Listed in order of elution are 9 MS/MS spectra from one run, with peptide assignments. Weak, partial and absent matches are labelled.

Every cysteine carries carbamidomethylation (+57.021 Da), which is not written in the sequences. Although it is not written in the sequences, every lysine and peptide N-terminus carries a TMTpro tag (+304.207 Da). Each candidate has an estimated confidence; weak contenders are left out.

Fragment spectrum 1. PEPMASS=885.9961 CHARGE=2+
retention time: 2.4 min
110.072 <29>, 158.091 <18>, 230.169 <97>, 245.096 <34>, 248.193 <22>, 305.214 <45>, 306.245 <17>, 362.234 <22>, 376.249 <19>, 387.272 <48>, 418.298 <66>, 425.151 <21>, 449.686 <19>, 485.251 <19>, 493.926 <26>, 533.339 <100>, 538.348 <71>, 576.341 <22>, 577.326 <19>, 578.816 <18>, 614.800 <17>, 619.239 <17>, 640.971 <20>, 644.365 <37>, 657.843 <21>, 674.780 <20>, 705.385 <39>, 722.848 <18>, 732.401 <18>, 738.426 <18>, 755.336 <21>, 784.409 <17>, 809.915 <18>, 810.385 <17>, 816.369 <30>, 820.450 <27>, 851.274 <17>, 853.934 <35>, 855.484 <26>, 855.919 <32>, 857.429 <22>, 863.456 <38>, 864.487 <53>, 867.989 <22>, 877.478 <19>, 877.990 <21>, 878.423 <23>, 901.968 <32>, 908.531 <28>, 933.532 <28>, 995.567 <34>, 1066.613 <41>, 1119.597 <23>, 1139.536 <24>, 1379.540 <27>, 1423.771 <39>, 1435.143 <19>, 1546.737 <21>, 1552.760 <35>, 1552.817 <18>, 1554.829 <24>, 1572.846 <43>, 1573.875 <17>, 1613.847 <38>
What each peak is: tag ion 305.214, y_2 538.348, b_2 576.341, b_3 705.385, y_4 738.426, b_5 863.456, prec-NH3++ 877.478, y_6 908.531, y_7 995.567, y_8 1066.613
Putative peptide: NR(+0.98)EASLGEASK (very likely)
Mods: citrullination on R2
From protein: Spectrin beta chain, non-erythrocytic 1 (SPTBN1, Q01082)
Position in protein: 1053-1063
Measured neutral mass: 1769.978 Da

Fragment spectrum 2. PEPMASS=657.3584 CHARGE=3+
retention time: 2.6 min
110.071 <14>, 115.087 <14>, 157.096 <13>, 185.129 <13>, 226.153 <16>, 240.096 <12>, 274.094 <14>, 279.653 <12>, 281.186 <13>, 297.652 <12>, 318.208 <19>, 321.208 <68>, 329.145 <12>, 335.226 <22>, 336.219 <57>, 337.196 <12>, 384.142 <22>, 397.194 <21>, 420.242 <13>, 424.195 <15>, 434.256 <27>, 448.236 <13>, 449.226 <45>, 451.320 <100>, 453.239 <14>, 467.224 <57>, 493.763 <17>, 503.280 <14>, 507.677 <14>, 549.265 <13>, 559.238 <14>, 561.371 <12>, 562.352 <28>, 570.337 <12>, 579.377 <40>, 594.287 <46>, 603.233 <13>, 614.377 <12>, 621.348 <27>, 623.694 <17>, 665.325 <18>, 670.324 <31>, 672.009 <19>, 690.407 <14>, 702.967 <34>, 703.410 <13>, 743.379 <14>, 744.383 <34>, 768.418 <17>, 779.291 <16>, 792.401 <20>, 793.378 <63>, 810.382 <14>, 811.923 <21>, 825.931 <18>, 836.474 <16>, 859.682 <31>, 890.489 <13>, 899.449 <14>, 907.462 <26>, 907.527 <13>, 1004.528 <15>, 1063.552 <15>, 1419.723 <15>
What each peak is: int. AEQ 329.145, b_1 434.256, y_1 451.320, b_5-NH3++ 467.224, y_2-H2O 561.371, y_2-NH3 562.352, y_2 579.377, b_2 594.287, b_3 665.325, y_3-NH3 690.407, y_4 836.474, y_5-NH3 890.489, b_6 1063.552
Putative peptide: ECAQ(+0.98)RIAEQQK (toss-up); or ECAQRIAEQQK selected as M+1 (long shot); or ECAQRIAEQ(+0.98)QK (long shot)
Deamidation and a 13C precursor both add about 1 Da.
From protein: Plectin (PLEC, Q15149)
Position in protein: 1155-1165
Measured neutral mass: 1969.053 Da

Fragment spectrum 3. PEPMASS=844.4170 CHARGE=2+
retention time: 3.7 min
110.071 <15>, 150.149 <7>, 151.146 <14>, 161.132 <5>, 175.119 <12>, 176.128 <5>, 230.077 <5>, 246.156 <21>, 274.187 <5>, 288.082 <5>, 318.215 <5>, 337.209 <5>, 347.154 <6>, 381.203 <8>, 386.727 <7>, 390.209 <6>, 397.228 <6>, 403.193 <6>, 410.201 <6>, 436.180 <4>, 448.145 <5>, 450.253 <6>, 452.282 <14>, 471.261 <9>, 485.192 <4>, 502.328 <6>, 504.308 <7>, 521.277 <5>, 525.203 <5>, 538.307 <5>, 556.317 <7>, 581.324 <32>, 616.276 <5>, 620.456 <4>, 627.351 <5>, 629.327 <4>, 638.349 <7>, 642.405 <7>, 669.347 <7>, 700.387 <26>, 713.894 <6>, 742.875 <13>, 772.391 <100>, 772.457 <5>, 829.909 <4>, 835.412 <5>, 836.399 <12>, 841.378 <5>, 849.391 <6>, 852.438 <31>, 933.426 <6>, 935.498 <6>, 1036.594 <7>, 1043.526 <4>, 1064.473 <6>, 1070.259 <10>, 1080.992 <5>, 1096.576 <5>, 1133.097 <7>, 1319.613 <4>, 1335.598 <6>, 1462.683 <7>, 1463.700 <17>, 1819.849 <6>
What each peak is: y_1 175.119, b_1 452.282, b_2 581.324, b_3 638.349, y_7-CH4SO 772.391, prec-H2O++ 835.412, y_7 836.399, b_5 852.438
Putative peptide: FEGVDPQTTSM(+15.99)R (toss-up); or FEGVDP(+15.99)QTTSMR (long shot)
The peaks do not settle the modification site.
Measured neutral mass: 1686.819 Da

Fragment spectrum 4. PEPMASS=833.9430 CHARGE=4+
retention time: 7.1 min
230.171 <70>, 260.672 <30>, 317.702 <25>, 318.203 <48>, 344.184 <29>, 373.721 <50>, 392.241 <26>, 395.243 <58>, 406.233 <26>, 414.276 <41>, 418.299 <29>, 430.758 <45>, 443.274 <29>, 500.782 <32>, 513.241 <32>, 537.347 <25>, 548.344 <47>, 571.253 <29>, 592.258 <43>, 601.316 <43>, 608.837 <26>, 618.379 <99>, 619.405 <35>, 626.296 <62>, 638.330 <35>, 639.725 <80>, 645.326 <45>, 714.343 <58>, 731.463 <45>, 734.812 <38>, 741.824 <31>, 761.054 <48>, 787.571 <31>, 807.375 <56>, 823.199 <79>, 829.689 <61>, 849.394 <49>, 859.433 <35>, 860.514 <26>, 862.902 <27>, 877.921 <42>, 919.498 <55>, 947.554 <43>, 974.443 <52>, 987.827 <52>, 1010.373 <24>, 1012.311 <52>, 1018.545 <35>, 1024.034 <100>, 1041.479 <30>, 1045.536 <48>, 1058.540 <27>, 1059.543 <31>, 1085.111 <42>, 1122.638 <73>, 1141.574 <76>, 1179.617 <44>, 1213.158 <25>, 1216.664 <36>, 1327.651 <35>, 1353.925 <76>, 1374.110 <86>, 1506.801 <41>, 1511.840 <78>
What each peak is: y_2-H2O++ 260.672, y_3++ 318.203, y_5++ 395.243, b_1 418.299, y_6++ 430.758, y_8-H2O++ 500.782, b_3 618.379, int. SVK 619.405, b_4 731.463, prec-NH3++++ 829.689, b_5 860.514, b_11++ 919.498, y_7 947.554, b_13-H2O++ 1018.545, y_18++ 1179.617
Putative peptide: LEAIEDDSVKETDSSSASAAT(-18.01)PSK (long shot); or LEAIEDDSVKETDSSSAS(-18.01)AATPSK (long shot); or LEAIEDDSVKETDSSSASAATPS(-18.01)K (long shot)
The peaks do not settle the modification site.
Measured neutral mass: 3331.743 Da

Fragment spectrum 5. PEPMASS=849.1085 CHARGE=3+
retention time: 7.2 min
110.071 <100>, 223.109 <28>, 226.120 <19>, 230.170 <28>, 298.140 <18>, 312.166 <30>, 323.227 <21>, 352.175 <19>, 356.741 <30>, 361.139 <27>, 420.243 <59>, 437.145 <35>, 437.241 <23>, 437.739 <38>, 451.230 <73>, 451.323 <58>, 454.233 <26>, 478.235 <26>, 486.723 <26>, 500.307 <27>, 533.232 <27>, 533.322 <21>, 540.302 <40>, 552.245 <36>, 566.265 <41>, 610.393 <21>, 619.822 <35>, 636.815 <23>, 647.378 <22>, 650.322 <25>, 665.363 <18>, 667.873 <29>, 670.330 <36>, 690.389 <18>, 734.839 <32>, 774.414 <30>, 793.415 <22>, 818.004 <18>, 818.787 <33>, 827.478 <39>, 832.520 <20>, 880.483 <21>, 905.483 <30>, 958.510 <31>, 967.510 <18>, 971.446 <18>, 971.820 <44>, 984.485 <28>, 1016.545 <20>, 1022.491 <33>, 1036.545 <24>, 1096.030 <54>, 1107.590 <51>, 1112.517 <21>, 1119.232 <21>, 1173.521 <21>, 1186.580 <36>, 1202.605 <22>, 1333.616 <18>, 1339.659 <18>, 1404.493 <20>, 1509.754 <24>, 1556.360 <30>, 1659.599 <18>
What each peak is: imm H 110.071, b_1 420.243, y_1 451.323, b_2 533.322, y_8++ 670.330, y_3 774.414, y_5 1016.545, b_7 1036.545, b_8 1107.590, y_7 1202.605, y_8 1339.659, y_10 1509.754
Putative peptide: N(+0.98)LDSTTVAVHGEEIYCK (near certain)
Mods: deamidation on N1
From protein: Cysteine and glycine-rich protein 1 (CSRP1, P21291)
Position in protein: 43-59
Measured neutral mass: 2544.304 Da

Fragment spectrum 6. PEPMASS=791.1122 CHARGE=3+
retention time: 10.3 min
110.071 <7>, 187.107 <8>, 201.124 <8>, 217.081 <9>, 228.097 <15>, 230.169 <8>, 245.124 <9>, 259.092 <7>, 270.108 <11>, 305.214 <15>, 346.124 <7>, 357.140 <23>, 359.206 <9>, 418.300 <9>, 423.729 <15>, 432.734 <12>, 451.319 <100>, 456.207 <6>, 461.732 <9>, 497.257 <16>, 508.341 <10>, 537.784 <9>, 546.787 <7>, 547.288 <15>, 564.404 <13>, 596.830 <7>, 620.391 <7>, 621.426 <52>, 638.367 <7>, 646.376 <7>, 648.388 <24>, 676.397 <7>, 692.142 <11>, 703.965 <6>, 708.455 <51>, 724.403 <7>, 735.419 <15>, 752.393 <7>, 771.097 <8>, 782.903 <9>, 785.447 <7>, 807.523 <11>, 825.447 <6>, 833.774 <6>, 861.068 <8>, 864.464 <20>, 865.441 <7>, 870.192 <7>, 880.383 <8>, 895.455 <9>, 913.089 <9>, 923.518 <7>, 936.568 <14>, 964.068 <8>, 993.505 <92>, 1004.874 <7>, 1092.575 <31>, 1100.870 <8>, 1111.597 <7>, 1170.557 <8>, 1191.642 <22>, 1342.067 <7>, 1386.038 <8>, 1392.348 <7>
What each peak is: int. VS 187.107, int. ES 217.081, int. SR(+0.98) 245.124, int. EE 259.092, tag ion 305.214, int. ESE 346.124, b_1 418.300, y_1 451.319, y_2 564.404, a_3 620.391, y_3 621.426, b_3 648.388, y_4 708.455, b_4 735.419, b_11++ 782.903, y_5 807.523, b_5 864.464, b_14-H2O++ 895.455, y_6 936.568, b_6 993.505, b_7 1092.575, b_8 1191.642
Putative peptide: ITESEEVVSR(+0.98)EVSGIK (very likely)
Mods: citrullination on R10
From protein: Prelamin-A/C (LMNA, P02545)
Position in protein: 63-78
Measured neutral mass: 2370.315 Da

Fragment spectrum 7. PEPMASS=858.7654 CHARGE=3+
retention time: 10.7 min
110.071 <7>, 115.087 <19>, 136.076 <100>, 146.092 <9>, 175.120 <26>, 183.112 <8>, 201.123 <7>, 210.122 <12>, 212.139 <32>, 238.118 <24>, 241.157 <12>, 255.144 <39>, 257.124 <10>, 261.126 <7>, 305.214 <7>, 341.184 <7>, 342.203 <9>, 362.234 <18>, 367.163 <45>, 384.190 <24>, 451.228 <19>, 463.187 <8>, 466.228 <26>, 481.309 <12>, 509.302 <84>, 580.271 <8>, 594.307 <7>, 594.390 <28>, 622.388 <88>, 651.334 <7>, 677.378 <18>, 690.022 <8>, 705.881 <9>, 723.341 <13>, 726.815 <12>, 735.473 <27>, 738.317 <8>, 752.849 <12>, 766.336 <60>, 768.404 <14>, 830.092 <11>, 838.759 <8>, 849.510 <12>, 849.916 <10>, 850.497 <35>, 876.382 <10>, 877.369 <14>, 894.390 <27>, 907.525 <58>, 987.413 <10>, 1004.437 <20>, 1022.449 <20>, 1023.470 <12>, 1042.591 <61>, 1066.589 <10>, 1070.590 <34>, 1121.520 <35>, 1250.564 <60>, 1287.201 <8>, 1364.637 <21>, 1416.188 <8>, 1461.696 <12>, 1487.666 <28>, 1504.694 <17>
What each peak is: imm Y 136.076, y_1 175.120, int. QQ 257.124, tag ion 305.214, int. LID 342.203, b_1 362.234, y_3 451.228, a_2 481.309, b_2 509.302, y_4 580.271, a_3 594.390, b_3 622.388, b_4 735.473, y_6 766.336, b_5 850.497, y_7-H2O 876.382, y_7-NH3 877.369, y_7 894.390, b_6 907.525, y_8-H2O 1004.437, y_8 1022.449, a_7 1042.591, b_7 1070.590, y_9 1121.520, y_10 1250.564
Putative peptide: GFLIDGYPREVQQGEEFER selected as M+1 (very likely)
Mods: only the fixed ones
From protein: Adenylate kinase isoenzyme 1 (AK1, P00568)
Position in protein: 89-107
Measured neutral mass: 2573.274 Da (M+1 peak)

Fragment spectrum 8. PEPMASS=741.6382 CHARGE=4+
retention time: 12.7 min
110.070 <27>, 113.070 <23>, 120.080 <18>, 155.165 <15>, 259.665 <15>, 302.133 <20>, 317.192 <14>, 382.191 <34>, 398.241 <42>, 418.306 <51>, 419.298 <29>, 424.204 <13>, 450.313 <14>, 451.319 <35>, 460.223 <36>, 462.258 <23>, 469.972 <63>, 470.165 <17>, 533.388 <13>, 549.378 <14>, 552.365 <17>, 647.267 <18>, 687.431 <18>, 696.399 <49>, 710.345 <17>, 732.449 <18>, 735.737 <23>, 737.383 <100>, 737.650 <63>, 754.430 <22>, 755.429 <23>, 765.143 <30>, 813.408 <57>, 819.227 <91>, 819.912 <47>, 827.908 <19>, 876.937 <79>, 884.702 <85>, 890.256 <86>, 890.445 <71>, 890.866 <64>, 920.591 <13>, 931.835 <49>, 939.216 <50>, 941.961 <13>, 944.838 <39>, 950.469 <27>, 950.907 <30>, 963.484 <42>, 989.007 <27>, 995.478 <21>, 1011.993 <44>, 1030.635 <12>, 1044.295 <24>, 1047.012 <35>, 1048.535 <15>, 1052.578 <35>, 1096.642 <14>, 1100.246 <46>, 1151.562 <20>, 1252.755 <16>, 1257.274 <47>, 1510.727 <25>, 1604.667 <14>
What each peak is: nothing assigned
Putative peptide: unknown
Measured neutral mass: 2962.524 Da

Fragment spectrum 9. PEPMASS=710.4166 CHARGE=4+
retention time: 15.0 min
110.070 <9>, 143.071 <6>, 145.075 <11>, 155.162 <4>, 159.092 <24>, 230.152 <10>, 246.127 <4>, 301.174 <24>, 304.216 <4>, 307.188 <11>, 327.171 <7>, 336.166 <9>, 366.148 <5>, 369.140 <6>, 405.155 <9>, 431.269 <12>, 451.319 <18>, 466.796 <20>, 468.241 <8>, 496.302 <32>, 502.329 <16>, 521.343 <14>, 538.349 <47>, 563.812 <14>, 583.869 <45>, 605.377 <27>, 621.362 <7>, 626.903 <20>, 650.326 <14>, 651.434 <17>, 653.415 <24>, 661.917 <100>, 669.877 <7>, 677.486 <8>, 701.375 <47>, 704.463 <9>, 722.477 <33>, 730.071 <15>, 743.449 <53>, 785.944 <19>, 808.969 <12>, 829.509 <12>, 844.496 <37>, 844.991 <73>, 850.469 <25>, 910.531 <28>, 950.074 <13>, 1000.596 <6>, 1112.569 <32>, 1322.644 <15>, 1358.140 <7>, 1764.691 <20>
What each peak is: imm W 159.092, int. YMA 366.148, y_1 451.319, y_2 538.349, b_7++ 605.377, y_3 651.434, b_8-NH3++ 653.415, b_8++ 661.917, y_4-H2O 704.463, y_4 722.477, b_9++ 743.449, b_10++ 808.969, b_11++ 844.496, b_11++ 13C 844.991, y_12++ 850.469
Putative peptide: KGAVSSALYMAWLEALSK selected as M+1 (near certain)
Mods: only the fixed ones
From protein: Solute carrier family 12 member 2 (SLC12A2, P55011)
Position in protein: 1175-1192
Measured neutral mass: 2837.637 Da (M+1 peak)

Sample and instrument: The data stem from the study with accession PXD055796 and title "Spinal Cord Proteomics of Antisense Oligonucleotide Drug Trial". Derived from Homo sapiens. Sample conditions: run type: fraction series; material: spinal cord tissue; extract: high-pH reversed-phase peptide fraction; fraction: 58. Protease used: trypsin. Recorded with HCD fragmentation (instrument: Orbitrap Astral).